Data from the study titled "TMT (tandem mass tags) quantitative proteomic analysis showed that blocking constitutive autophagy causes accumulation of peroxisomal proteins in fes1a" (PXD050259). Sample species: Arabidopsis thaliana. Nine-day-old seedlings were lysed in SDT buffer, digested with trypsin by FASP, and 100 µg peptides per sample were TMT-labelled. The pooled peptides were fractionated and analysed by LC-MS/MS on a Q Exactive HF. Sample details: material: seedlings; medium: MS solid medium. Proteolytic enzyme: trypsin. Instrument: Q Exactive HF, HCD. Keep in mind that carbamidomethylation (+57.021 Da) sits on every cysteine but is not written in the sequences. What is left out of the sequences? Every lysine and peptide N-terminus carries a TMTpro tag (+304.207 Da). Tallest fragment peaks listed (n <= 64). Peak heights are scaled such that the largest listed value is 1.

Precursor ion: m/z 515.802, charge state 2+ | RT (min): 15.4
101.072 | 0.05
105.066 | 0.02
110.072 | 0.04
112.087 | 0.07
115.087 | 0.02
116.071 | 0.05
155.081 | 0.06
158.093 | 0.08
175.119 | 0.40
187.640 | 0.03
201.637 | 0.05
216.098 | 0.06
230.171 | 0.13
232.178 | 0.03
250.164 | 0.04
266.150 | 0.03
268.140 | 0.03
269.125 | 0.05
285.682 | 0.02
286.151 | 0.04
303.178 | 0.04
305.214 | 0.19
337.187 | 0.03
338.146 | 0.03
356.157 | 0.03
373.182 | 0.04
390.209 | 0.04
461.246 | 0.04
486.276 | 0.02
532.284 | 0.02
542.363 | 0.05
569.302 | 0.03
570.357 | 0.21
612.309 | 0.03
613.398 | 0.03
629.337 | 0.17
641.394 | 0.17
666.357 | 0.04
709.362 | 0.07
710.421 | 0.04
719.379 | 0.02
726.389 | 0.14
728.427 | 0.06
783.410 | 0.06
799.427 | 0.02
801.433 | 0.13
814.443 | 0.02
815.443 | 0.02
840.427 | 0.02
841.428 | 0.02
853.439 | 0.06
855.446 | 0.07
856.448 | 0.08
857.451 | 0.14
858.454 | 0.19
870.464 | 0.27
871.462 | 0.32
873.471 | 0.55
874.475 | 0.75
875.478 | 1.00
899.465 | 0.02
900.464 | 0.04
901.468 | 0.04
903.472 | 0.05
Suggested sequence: PPAASQR
Probability correct: 0.99
Modifications: only the fixed ones
Theoretical neutral mass: 1029.5892 Da
Matched intensity: 26%
Observed mass: 1029.589 Da
Marked peaks:
101.072 | 0.05 (imm Q)
105.066 | 0.02 (unassigned)
110.072 | 0.04 (unassigned)
112.087 | 0.07 (imm R-NH3)
115.087 | 0.02 (unassigned)
116.071 | 0.05 (unassigned)
155.081 | 0.06 (unassigned)
158.093 | 0.08 (y1-NH3)
175.119 | 0.40 (y1)
187.640 | 0.03 (unassigned)
201.637 | 0.05 (unassigned)
216.098 | 0.06 (unassigned)
230.171 | 0.13 (unassigned)
232.178 | 0.03 (unassigned)
250.164 | 0.04 (unassigned)
266.150 | 0.03 (unassigned)
268.140 | 0.03 (unassigned)
269.125 | 0.05 (unassigned)
285.682 | 0.02 (unassigned)
286.151 | 0.04 (y2-NH3)
303.178 | 0.04 (y2)
305.214 | 0.19 (tag ion)
337.187 | 0.03 (unassigned)
338.146 | 0.03 (unassigned)
356.157 | 0.03 (unassigned)
373.182 | 0.04 (y3-NH3)
390.209 | 0.04 (y3)
461.246 | 0.04 (y4)
486.276 | 0.02 (unassigned)
532.284 | 0.02 (y5)
542.363 | 0.05 (a3)
569.302 | 0.03 (unassigned)
570.357 | 0.21 (b3)
612.309 | 0.03 (y6-NH3)
613.398 | 0.03 (a4)
629.337 | 0.17 (y6)
641.394 | 0.17 (b4)
666.357 | 0.04 (unassigned)
709.362 | 0.07 (unassigned)
710.421 | 0.04 (b5-H2O)
719.379 | 0.02 (unassigned)
726.389 | 0.14 (unassigned)
728.427 | 0.06 (b5)
783.410 | 0.06 (unassigned)
799.427 | 0.02 (unassigned)
801.433 | 0.13 (unassigned)
814.443 | 0.02 (unassigned)
815.443 | 0.02 (unassigned)
840.427 | 0.02 (unassigned)
841.428 | 0.02 (unassigned)
853.439 | 0.06 (unassigned)
855.446 | 0.07 (unassigned)
856.448 | 0.08 (unassigned)
857.451 | 0.14 (unassigned)
858.454 | 0.19 (unassigned)
870.464 | 0.27 (unassigned)
871.462 | 0.32 (unassigned)
873.471 | 0.55 (unassigned)
874.475 | 0.75 (unassigned)
875.478 | 1.00 (unassigned)
899.465 | 0.02 (unassigned)
900.464 | 0.04 (unassigned)
901.468 | 0.04 (unassigned)
903.472 | 0.05 (unassigned)